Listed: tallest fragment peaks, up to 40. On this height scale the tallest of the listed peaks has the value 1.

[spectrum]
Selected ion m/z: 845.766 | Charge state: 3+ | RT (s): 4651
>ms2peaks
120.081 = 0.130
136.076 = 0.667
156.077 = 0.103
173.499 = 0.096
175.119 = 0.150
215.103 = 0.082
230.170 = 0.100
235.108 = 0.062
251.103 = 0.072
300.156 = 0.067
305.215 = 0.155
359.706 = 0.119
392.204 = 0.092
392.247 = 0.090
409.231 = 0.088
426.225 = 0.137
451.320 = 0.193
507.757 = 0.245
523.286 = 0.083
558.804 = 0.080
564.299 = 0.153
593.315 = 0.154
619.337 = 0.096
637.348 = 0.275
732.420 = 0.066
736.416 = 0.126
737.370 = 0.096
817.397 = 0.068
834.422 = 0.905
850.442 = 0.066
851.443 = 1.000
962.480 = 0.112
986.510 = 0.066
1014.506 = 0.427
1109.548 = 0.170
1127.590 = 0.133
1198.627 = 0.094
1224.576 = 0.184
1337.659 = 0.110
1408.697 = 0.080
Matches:
#1 (tmtpro)-STGSVDYLALDFQPGSPSPHR | firm, 99%
Bond coverage: 15 of 20 | Protein: GRB2-associated-binding protein 2 (Gab2, Q9EQH1) | Protein positions: 597-617 | Protein's organism: Rattus norvegicus | Precursor neutral mass: 2534.276 Da | Order not fixed by the main ion series: T2-S4, G15-S16, P17-S18, P19-H20
Peak identities: b6 851.44 | y8 834.42 | immonium Y 136.08 | b7 1014.51 | b4 637.35 | y11 1224.58 | y10 1109.55 | intact tag 305.22 | y5 593.32 | y1 175.12 | b8 1127.59 | immonium F 120.08 | b5 736.42 | y9 962.48 | y12 1337.66 | b4-H2O 619.34 | y7 737.37 | b9 1198.63 | y3-NH3 392.20 | b1 392.25 | y3 409.23 | internal VD 215.10 | y13 1408.70 | y8-NH3 817.40 | internal ALD 300.16 | a7 986.51

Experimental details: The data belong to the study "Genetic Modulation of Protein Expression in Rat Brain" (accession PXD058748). Source organism: Rattus norvegicus. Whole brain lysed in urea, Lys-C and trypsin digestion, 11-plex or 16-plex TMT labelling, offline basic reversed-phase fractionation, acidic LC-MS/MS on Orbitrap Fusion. Enzyme used for proteolysis: trypsin. Instrument: Orbitrap Fusion (fragmentation by HCD).